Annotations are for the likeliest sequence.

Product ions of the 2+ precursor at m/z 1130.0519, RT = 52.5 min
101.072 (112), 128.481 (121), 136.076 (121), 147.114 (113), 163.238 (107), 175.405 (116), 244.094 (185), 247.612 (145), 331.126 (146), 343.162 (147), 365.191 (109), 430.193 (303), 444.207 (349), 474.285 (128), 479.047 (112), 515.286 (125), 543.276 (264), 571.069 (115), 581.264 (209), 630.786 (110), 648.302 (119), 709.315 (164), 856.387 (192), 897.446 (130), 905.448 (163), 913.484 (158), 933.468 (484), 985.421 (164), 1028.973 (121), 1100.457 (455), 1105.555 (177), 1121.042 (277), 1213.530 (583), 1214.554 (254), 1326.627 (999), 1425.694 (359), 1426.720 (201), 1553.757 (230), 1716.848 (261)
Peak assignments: {"147.114": "y1+ +K", "365.191": "y3+ +MS", "581.264": "y5+ +TD", "709.315": "y6+ +Q", "856.387": "y7+ +F", "985.421": "y8+ +E", "1100.457": "y9+ +D", "1213.530": "y10+ +L", "1326.627": "y11+ +L", "1425.694": "y12+ +V", "1553.757": "y13+ +Q", "1716.848": "y14+ +Y", "444.207": "b4+", "543.276": "b5+ +V", "933.468": "b8+ +YQV", "515.286": "a5+", "1121.042": "p-H2O++", "244.094": "int. NE", "331.126": "int. SNE", "343.162": "int. NEV", "430.193": "int. SNEV", "101.072": "imm. Q", "136.076": "imm. Y"}
Proposed peptide: ISNEVYQVLLDEFQTDMSK, probability 0.99
Molecular formula: C99H155N23O35S
Theoretical neutral mass: 2258.0777 Da
Matched intensity: 74%
Cleavages seen: 13 of 18
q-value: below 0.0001
Organism: Cellulophaga lytica
Order not fixed by the main ion series: I1-E4, T15-D16, M17-S18

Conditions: Organisms in this study: Cellulophaga lytica and Pseudosulfitobacter pseudonitzschiae. Sample details: material: cells from agar colonies; medium: RMAR agar (1.2% agar). Proteins were proteolysed with trypsin. The peptide ions were fragmented by HCD; the mass spectrometer was Orbitrap Exploris 480.